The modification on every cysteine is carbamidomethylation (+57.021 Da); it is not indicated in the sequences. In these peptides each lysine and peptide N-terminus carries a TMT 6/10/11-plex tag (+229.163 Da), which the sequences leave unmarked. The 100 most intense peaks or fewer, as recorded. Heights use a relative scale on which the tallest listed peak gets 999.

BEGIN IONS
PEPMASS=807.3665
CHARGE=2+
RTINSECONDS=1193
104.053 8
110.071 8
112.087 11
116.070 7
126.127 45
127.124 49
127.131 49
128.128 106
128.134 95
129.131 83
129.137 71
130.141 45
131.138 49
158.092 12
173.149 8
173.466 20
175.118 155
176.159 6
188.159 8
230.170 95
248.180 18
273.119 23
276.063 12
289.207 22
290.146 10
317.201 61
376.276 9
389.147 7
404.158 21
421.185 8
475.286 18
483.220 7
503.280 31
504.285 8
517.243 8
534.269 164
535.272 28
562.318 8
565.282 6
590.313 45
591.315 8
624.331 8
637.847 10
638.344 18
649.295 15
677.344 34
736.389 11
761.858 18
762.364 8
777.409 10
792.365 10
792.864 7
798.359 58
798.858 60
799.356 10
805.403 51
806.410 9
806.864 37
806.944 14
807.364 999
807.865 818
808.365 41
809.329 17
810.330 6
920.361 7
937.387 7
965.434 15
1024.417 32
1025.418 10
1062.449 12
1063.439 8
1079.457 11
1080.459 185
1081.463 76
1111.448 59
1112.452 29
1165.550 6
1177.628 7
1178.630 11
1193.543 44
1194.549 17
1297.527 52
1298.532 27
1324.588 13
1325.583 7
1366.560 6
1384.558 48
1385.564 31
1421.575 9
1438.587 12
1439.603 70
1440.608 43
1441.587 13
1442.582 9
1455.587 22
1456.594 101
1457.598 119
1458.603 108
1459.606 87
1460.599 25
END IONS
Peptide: SWSSQCDLMDR - 0.99
Molecular formula: C63[13C]4H105N18[15N]O23S2
Mass error: +0.5 ppm
Share of listed intensity explained: 83%
Backbone bonds with an ion: 10 of 10
Protein match: Alpha-mannosidase (CTHT_0067100, G0SGP6)
Organism: Chaetomium thermophilum
Observed mass: 1612.718 Da
Fragment annotation: 175.118 y_1, 290.146 y_2, 421.185 y_3, 534.269 y_4, 649.295 y_5, 809.329 y_6, 937.387 y_7, 1024.417 y_8, 1111.448 y_9, 1297.527 y_10, 317.201 b_1, 503.280 b_2, 590.313 b_3, 677.344 b_4, 805.403 b_5, 965.434 b_6, 1080.459 b_7, 1193.543 b_8, 1324.588 b_9, 1439.603 b_10, 158.092 y_1-NH3, 273.119 y_2-NH3, 404.158 y_3-NH3, 517.243 y_4-NH3, 920.361 y_7-NH3, 1062.449 b_7-H2O, 1063.439 b_7-NH3, 289.207 a_1, 475.286 a_2, 562.318 a_3, 777.409 a_5, 1165.550 a_8, 798.359 parent-H2O++, 807.364 parent++, 276.063 internal CD, 389.147 internal CDL, 104.053 imm. M, 112.087 imm. R-NH3, 230.170 tag ion, 126.127 tag reporter, 127.124 tag reporter, 127.131 tag reporter, 128.128 tag reporter, 128.134 tag reporter, 129.131 tag reporter, 129.137 tag reporter, 130.141 tag reporter, 131.138 tag reporter, 504.285 b_2 iso1, 535.272 y_4 iso1, 591.315 b_3 iso1, 798.858 parent-H2O++ iso1, 799.356 parent-H2O++ iso2, 806.410 b_5 iso1, 807.865 parent++ iso1, 808.365 parent++ iso2, 810.330 y_6 iso1, 1025.418 y_8 iso1, 1081.463 b_7 iso1, 1112.452 y_9 iso1, 1194.549 b_8 iso1, 1298.532 y_10 iso1, 1325.583 b_9 iso1, 1440.608 b_10 iso1

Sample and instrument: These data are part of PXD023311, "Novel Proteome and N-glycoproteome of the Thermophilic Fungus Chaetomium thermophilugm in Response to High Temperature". The origin of the sample is Thermochaetoides thermophila. The sample: strain: CGMCC 3.17990; material: mycelium; medium: CCM medium; time: 3 days growth; temperature: 30, 50 and 55 °C mixed in one TMT set; fraction: 13. Digested with trypsin. The measurements used Q Exactive Plus as the mass spectrometer and HCD for fragmentation.